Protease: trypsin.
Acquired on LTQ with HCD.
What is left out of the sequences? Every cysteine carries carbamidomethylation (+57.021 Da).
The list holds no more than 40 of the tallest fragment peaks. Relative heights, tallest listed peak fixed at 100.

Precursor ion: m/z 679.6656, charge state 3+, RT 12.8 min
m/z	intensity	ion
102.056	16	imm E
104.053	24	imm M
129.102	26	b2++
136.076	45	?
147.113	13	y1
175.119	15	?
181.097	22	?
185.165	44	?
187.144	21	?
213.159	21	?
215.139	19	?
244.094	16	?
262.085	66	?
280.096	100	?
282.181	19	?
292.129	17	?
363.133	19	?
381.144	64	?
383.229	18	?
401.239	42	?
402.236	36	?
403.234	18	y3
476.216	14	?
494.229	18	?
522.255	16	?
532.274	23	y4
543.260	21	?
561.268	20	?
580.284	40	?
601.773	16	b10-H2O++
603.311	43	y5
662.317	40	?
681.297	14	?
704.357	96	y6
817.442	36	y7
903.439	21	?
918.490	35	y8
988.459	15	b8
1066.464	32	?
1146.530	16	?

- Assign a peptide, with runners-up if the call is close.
  KKEENEETMTLTAEQQK (prob. 99%)

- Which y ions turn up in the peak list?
  y1, y3, y4, y5, y6, y7 and y8.